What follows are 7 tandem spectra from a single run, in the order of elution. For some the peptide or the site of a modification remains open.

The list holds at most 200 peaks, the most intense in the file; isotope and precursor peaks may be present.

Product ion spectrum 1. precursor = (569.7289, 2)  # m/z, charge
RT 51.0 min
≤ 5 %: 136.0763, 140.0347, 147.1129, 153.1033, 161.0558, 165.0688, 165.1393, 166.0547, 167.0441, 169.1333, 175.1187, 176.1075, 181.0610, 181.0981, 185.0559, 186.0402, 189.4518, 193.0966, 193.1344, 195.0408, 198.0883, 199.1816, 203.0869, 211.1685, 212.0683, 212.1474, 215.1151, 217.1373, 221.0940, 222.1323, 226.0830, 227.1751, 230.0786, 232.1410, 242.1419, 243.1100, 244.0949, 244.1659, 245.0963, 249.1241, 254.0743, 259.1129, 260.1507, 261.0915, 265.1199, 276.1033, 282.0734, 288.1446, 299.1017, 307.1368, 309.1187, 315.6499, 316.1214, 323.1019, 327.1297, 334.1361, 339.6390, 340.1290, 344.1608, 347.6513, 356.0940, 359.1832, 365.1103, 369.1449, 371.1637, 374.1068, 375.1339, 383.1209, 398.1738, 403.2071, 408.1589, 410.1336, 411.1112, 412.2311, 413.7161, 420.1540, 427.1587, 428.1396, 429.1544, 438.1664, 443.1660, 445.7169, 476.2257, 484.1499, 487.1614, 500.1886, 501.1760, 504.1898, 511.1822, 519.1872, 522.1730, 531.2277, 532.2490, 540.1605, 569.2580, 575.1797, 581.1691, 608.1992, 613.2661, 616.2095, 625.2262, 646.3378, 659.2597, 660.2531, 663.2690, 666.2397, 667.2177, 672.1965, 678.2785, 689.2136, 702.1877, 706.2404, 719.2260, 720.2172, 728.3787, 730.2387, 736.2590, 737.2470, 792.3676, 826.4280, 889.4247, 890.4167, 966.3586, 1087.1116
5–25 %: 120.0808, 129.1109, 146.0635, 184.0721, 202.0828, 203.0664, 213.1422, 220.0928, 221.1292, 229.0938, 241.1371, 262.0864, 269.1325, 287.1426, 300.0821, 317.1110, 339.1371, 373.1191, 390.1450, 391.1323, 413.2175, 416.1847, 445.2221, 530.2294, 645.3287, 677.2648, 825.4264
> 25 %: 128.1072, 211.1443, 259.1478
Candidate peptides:
1. [+42.0106]-LMENM[+15.9949]QNNS | fairly confident, 90%
Modified residues: acetylation on the N-terminus and oxidation on M5
Precursor neutral mass: 1137.443 Da
What each peak is: 128.11 = a1, 129.11 = a1 isotope, 202.08 = y2-H2O, 203.07 = y2-NH3, 203.09 = y2-H2O isotope, 215.12 = internal QN-CO, 220.09 = y2, 221.09 = y2 isotope, 226.08 = internal EN-H2O, 229.09 = internal NN, 243.11 = internal QN, 244.09 = internal EN, 259.15 = a2, 260.15 = a2 isotope, 261.09 = internal ME, 262.09 = internal NM[+15.9949], 269.13 = b2-H2O, 276.10 = internal M[+15.9949]Q, 287.14 = b2, 288.14 = b2 isotope, 316.12 = y3-H2O, 317.11 = y3-NH3, 334.14 = y3, 375.13 = internal MEN, 390.15 = internal NM[+15.9949]Q, 398.17 = b3-H2O, 416.18 = b3, 504.19 = internal NM[+15.9949]QN, 519.19 = internal ENM[+15.9949]Q, 522.17 = internal MENM[+15.9949], 530.23 = b4, 531.23 = b4 isotope, 613.27 = b5-CH4SO, 659.26 = b5-H2O, 677.26 = b5, 706.24 = y6-NH3

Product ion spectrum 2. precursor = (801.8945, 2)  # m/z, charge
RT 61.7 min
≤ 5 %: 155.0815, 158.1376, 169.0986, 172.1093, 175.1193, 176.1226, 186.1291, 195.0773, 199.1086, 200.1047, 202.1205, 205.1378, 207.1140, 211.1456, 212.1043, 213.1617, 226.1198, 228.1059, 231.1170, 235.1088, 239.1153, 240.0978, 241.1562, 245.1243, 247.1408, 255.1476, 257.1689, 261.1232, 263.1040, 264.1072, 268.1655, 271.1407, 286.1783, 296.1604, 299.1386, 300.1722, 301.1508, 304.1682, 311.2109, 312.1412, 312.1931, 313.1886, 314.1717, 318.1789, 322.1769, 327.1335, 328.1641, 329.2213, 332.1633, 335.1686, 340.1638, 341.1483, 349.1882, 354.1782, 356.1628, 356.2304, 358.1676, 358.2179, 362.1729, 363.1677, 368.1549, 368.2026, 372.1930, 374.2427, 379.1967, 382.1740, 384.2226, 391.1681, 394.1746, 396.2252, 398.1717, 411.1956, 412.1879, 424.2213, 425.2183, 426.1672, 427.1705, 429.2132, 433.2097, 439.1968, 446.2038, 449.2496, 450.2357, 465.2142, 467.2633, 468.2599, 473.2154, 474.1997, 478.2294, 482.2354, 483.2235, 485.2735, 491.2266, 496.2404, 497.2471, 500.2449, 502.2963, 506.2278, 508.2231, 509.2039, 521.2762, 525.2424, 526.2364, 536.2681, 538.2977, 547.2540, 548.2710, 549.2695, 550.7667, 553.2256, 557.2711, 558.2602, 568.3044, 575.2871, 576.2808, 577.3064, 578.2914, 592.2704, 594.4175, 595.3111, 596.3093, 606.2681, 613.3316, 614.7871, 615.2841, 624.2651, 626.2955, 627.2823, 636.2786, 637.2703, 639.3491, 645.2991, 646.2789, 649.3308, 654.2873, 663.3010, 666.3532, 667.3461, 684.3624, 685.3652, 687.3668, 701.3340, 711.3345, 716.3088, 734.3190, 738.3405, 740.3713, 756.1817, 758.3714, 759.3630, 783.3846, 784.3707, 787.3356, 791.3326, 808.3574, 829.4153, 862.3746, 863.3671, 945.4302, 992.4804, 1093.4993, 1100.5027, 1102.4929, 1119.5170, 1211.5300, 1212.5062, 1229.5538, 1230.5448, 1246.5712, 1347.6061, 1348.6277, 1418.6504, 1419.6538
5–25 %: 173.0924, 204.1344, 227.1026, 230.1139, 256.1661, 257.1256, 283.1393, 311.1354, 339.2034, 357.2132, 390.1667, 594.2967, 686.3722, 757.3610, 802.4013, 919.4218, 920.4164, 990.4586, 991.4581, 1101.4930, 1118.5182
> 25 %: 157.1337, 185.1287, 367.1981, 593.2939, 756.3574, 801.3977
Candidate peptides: unknown
Precursor neutral mass: 1601.774 Da

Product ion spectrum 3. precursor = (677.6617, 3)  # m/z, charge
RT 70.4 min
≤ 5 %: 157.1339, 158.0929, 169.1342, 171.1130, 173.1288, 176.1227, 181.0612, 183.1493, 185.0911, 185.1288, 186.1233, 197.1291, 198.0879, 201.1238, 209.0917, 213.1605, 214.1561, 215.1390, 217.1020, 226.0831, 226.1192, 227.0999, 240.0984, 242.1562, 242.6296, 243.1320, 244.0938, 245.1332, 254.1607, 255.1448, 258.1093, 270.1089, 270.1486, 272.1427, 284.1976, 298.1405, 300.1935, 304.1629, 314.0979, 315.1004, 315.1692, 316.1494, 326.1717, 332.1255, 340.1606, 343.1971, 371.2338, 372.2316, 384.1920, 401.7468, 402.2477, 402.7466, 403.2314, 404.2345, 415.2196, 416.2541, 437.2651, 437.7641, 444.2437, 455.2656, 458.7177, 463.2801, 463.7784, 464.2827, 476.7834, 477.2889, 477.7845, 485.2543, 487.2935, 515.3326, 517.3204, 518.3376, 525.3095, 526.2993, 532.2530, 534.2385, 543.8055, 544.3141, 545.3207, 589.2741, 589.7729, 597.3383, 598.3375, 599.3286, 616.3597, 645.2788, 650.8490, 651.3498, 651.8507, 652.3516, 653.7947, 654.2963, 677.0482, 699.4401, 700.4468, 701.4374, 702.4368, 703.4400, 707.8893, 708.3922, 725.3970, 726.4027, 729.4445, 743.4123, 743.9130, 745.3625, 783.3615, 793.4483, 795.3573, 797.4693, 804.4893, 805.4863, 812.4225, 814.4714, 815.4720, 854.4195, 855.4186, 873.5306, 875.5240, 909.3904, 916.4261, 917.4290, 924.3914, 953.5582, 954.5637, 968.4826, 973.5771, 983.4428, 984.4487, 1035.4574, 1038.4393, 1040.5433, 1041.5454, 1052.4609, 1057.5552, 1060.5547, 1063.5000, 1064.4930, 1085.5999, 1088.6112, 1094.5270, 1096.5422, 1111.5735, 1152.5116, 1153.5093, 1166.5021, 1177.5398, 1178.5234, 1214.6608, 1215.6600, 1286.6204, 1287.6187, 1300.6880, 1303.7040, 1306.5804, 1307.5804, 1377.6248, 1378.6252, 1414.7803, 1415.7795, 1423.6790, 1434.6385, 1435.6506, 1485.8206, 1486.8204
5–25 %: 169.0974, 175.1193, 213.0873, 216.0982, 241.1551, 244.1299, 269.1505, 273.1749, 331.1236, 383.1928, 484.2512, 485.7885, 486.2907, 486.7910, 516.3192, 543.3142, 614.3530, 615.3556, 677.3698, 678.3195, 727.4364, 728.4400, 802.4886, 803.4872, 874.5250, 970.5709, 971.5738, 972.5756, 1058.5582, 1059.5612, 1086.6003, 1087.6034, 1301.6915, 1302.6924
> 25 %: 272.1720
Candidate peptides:
1. [+26.0157]-LENPQHGNFNEQLPDPR | fairly confident, 85%
2. something unlisted | doubtful, 15%
Modified residues: an acetaldehyde adduct on the N-terminus
Precursor neutral mass: 2029.963 Da
What each peak is: 158.09 = y1-NH3, 175.12 = y1, 176.12 = y1 isotope, 241.16 = a2, 242.16 = a2 isotope, 242.63 = y4^2+, 243.13 = y4^2+ isotope, 254.16 = y2-H2O, 255.14 = y2-NH3, 269.15 = b2, 272.17 = y2, 273.17 = y2 isotope, 326.17 = internal LPD, 340.16 = internal NPQ, 383.19 = b3, 458.72 = b8^2+, 484.25 = y4, 485.25 = y4 isotope, 532.25 = b9^2+, 534.24 = internal PQHGN, 589.27 = b10^2+, 589.77 = b10^2+ isotope, 597.34 = y5, 598.34 = y5 isotope, 645.28 = b11-NH3^2+, 653.79 = b11^2+, 654.30 = b11^2+ isotope, 725.40 = y6, 726.40 = y6 isotope, 745.36 = b6, 916.43 = b8, 917.43 = b8 isotope, 968.48 = y8, 1063.50 = b9, 1177.54 = b10, 1286.62 = y11, 1287.62 = y11 isotope, 1306.58 = b11, 1307.58 = b11 isotope, 1423.68 = y12, 1434.64 = b12, 1435.65 = b12 isotope

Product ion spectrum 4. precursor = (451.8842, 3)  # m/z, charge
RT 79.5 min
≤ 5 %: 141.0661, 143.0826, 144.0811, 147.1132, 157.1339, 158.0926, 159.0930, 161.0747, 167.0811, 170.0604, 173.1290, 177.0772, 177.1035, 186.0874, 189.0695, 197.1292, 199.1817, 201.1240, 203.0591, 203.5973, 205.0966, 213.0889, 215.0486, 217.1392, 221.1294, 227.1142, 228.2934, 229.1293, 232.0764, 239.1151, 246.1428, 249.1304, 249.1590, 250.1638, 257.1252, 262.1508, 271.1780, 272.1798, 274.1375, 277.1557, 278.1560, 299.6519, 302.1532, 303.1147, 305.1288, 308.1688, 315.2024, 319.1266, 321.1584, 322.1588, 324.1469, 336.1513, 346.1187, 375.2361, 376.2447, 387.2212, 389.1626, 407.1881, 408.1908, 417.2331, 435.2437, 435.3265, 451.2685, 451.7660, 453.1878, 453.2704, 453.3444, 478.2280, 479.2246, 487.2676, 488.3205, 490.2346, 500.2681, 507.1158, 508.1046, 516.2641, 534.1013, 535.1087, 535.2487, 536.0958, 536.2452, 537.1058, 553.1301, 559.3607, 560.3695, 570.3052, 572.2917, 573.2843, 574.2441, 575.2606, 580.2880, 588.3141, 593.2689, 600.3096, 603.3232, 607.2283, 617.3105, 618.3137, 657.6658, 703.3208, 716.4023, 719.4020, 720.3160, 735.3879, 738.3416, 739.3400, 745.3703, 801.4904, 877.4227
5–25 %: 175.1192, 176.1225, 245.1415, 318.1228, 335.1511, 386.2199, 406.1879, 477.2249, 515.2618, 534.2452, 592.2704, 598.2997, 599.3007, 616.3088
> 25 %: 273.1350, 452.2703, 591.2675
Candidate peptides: no reliable match
Precursor neutral mass: 1352.631 Da

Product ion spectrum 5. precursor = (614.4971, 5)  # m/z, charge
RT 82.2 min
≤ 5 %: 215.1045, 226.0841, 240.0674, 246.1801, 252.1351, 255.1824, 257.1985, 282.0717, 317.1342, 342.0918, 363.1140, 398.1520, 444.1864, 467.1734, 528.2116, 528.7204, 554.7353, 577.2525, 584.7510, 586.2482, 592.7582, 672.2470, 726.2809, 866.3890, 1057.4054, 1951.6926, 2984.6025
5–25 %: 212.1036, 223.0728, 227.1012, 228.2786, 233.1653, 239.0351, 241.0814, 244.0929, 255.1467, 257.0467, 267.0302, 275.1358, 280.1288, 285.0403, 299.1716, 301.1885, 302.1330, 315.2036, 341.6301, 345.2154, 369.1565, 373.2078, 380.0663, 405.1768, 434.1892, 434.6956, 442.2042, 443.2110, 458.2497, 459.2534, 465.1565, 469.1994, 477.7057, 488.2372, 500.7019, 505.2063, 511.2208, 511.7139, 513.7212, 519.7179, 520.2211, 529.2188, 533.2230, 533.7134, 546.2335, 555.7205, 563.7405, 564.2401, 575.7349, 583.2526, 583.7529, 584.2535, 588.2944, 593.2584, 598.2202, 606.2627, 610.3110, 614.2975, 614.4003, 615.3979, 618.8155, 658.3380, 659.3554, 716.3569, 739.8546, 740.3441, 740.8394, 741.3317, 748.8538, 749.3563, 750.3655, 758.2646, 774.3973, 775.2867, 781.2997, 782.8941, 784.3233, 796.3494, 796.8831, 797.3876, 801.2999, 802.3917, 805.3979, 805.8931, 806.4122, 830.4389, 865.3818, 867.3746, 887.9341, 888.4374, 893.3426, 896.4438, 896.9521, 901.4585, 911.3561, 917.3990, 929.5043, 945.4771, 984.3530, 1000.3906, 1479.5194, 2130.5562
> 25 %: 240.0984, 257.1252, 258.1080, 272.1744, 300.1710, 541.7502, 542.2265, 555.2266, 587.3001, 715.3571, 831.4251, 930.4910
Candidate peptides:
1. QKAEVYSH[+57.0215]VHMELISVDQDSGAEWPR | doubtful, 15%
2. QKAEVYSHVH[+57.0215]MELISVDQDSGAEWPR | doubtful, 15%
3. something unlisted | leaning, 70%
Precursor neutral mass: 3067.449 Da
What each peak is under the best match: 255.15 = y2-NH3, 272.17 = y2, 458.25 = y3, 459.25 = y3 isotope, 587.30 = y4, 618.82 = b10^2+, 658.34 = y5, 715.36 = y6, 716.36 = y6 isotope, 739.85 = b12-H2O^2+, 740.34 = b12-NH3^2+, 740.84 = b12-NH3^2+ isotope, 748.85 = b12^2+, 749.36 = b12^2+ isotope, 796.88 = b13-NH3^2+, 797.39 = b13-NH3^2+ isotope, 802.39 = y7, 805.40 = b13^2+, 805.89 = b13^2+ isotope, 806.41 = b7, 896.44 = b15-H2O^2+, 896.95 = b15-H2O^2+ isotope

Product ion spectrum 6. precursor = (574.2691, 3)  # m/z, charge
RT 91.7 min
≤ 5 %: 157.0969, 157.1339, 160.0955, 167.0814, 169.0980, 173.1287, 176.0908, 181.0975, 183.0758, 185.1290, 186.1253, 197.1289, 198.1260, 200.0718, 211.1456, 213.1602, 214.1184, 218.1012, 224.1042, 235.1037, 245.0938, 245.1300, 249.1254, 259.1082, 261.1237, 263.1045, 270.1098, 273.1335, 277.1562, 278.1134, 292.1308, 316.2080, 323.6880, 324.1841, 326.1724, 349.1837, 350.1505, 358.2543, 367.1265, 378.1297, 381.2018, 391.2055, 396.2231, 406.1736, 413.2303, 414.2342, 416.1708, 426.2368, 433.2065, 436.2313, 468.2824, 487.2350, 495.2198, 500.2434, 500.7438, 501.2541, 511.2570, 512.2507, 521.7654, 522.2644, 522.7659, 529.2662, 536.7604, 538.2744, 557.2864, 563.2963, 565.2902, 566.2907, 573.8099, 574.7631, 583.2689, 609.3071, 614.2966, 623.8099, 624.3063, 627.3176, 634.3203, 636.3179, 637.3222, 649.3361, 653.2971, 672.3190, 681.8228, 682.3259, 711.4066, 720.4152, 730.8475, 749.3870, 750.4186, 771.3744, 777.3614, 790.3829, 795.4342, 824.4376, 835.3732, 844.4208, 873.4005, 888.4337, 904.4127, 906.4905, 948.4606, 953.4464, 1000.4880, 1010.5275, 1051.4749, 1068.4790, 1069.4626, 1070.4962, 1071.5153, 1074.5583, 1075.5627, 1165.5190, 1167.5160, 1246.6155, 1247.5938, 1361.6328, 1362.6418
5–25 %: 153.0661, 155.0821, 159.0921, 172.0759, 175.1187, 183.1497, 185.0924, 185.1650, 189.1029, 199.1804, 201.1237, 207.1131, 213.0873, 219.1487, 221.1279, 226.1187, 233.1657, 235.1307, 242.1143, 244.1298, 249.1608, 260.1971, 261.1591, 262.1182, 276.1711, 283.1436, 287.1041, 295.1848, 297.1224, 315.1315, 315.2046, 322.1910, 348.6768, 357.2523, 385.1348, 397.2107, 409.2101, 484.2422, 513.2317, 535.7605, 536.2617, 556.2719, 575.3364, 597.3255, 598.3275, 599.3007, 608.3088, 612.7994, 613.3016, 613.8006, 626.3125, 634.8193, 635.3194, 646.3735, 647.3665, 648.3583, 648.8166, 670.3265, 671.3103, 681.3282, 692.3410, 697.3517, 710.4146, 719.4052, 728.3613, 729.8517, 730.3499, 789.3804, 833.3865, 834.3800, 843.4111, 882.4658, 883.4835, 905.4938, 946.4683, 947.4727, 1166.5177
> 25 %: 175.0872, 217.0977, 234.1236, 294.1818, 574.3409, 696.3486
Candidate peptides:
1. N[+0.9840]FPDGDKLYNFDFK | tentative, 45%
2. NFPDGDKLYNFDFK selected as M+1 | doubtful, 35%
3. something unlisted | doubtful, 20%
Precursor neutral mass: 1719.785 Da
What each peak is under the best match: 245.09 = b2-H2O, 263.10 = b2, 276.17 = y2-H2O, 277.16 = y2-NH3, 294.18 = y2, 295.18 = y2 isotope, 391.21 = y3-H2O, 409.21 = y3, 529.27 = y8-NH3^2+, 538.27 = y4-H2O, 556.27 = y4, 583.27 = b10^2+, 623.81 = y10^2+, 624.31 = y10^2+ isotope, 653.30 = y5-NH3, 670.33 = y5, 681.33 = y11^2+, 729.85 = y12^2+, 730.35 = y12^2+ isotope, 730.85 = y12^2+ 2nd isotope, 833.39 = y6, 946.47 = y7, 947.47 = y7 isotope, 1051.47 = b9, 1074.56 = y8, 1075.56 = y8 isotope, 1165.52 = b10, 1166.52 = b10 isotope, 1167.52 = b10 2nd isotope, 1246.62 = y10, 1361.63 = y11, 1362.64 = y11 isotope

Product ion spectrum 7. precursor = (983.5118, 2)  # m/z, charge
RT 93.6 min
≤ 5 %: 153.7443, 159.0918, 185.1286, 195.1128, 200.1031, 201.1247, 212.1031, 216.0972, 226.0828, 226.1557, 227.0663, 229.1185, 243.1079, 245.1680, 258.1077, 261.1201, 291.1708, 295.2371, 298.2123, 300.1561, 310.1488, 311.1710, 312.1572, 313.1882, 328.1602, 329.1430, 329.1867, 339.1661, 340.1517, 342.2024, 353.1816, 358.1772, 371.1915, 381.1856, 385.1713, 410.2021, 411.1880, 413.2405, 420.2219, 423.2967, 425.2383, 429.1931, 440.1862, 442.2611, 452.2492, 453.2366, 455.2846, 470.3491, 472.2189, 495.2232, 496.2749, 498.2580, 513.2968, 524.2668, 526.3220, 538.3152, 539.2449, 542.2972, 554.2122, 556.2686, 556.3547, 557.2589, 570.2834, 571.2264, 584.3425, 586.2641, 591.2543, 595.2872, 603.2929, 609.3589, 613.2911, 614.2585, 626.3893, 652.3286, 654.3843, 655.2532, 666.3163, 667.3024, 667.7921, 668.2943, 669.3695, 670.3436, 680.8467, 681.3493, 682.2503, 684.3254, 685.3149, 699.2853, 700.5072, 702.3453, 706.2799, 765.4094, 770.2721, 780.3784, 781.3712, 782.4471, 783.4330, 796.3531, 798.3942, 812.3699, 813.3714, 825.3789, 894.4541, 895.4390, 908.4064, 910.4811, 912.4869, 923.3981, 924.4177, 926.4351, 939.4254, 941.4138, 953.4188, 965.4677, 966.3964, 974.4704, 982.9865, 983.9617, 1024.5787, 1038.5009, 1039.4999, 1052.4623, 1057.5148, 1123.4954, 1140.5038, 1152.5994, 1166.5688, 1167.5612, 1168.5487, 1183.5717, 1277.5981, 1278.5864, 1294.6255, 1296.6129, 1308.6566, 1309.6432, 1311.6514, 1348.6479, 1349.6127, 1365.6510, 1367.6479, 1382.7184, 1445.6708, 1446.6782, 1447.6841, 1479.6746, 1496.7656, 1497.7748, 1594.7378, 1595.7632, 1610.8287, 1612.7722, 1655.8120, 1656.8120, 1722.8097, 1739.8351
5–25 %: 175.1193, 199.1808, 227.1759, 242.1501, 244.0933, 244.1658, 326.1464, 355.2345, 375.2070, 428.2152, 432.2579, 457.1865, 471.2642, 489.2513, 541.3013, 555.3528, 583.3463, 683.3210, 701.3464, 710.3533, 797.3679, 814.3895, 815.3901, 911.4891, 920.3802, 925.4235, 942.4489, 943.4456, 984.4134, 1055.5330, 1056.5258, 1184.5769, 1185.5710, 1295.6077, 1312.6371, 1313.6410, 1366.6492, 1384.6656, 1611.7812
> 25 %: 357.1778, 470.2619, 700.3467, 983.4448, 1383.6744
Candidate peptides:
1. ILQDIAQQ[+0.9840]LQNPNNMPK | confident, 99%
Modified residues: deamidation on Q8
Precursor neutral mass: 1965.009 Da
What each peak is: 185.13 = internal IA, 199.18 = a2, 200.10 = internal AQ, 201.12 = internal DI-CO, 212.10 = internal NP, 216.10 = internal QD-CO, 226.16 = y2-H2O, 227.18 = b2, 229.12 = internal DI, 242.15 = internal LQ, 243.11 = internal QN, 244.09 = internal QD, 244.17 = y2, 245.17 = y2 isotope, 258.11 = internal QQ[+0.9840], 300.16 = internal DIA, 313.19 = internal IAQ, 326.15 = internal NPN, 355.23 = b3, 357.18 = internal LQD, 371.19 = internal QQ[+0.9840]L, 375.21 = y3, 428.22 = internal QDIA, 452.25 = b4-H2O, 453.24 = b4-NH3, 457.19 = internal PNNM, 470.26 = b4, 471.26 = b4 isotope, 472.22 = y4-NH3, 489.25 = y4, 555.35 = a5, 556.35 = a5 isotope, 583.35 = b5, 586.26 = y5-NH3, 603.29 = y5, 626.39 = a6, 654.38 = b6, 683.32 = y6-NH3, 684.33 = y6-NH3 isotope, 700.35 = y6, 701.35 = y6 isotope, 702.35 = y6 2nd isotope, 765.41 = b7-NH3, 782.45 = b7, 797.37 = y7-NH3, 814.39 = y7, 815.39 = y7 isotope, 894.45 = b8-NH3, 911.49 = b8, 912.49 = b8 isotope, 925.42 = y8-NH3, 926.44 = y8-NH3 isotope, 942.45 = y8, 943.45 = y8 isotope, 1024.58 = b9, 1038.50 = y9-NH3, 1039.50 = y9-NH3 isotope, 1055.53 = y9, 1184.58 = y10, 1185.57 = y10 isotope, 1295.61 = y11-NH3, 1296.61 = y11-NH3 isotope, 1312.64 = y11, 1313.64 = y11 isotope, 1366.65 = y12-NH3, 1367.65 = y12-NH3 isotope, 1383.67 = y12, 1496.77 = y13, 1497.77 = y13 isotope, 1611.78 = y14, 1612.77 = y14 isotope, 1722.81 = y15-NH3, 1739.84 = y15

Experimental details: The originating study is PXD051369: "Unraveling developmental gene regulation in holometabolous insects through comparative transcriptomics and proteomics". The biological source of the sample is Bombyx mori. Cryo-milled whole animals lysed in LDS/DTT, short NuPAGE gel run, in-gel trypsin digestion, C18 StageTips; 50 cm C18 nanoLC, Orbitrap Exploris 480, positive mode, top-20 DDA; MaxQuant LFQ. Sample details: material: whole animal; time: egg, freshly laid (white); stage: egg. The enzyme used for digestion was trypsin. Instrument: Orbitrap Exploris 480; fragmentation: HCD.